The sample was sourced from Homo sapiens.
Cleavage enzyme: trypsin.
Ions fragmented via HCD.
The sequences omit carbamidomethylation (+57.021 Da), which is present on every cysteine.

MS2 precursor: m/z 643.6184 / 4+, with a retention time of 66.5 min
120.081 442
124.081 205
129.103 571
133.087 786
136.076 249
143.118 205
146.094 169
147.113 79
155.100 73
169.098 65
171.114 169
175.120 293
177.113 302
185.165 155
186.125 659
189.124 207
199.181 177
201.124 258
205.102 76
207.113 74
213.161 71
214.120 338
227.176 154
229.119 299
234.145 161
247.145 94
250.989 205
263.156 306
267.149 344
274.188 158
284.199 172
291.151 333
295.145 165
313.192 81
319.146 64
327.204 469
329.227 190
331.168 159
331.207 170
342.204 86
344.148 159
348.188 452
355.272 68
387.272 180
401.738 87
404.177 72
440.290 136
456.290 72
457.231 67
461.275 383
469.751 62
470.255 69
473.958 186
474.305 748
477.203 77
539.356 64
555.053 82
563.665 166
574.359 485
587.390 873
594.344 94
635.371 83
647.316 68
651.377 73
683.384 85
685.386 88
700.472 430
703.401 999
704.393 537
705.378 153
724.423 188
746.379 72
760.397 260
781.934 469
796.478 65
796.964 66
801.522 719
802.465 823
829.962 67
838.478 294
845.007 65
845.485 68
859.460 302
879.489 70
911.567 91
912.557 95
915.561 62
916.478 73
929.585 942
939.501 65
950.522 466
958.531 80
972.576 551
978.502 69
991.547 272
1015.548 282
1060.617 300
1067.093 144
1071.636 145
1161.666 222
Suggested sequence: NVLIVEDIIDTGKTMQTLLSLVR
Certainty: high
Modifications: none
Formula: C113H199N29O36S
Theoretical neutral mass: 2570.4353 Da
Precursor error: +3.6 ppm
Matched intensity: 35%
Bond coverage: 17 of 22
Protein match: Hypoxanthine-guanine phosphoribosyltransferase (HPRT1, P00492)
Protein positions: 129-151
Species: Homo sapiens
Precursor neutral mass: 2570.444 Da
Peak labels: 175.120 (y1), 274.188 (y2), 387.272 (y3), 474.305 (y4), 587.390 (y5), 700.472 (y6), 801.522 (y7), 929.585 (y8), 1060.617 (y9), 1161.666 (y10), 724.423 (y13^2), 781.934 (y14^2), 838.478 (y15^2), 214.120 (b2), 327.204 (b3), 440.290 (b4), 539.356 (b5), 456.290 (y4-H2O), 911.567 (y8-H2O), 912.557 (y8-NH3), 829.962 (y15-NH3^2), 651.377 (b6-NH3), 879.489 (b8-NH3), 186.125 (a2), 342.204 (IVE internal), 344.148 (VED internal), 457.231 (IVED internal)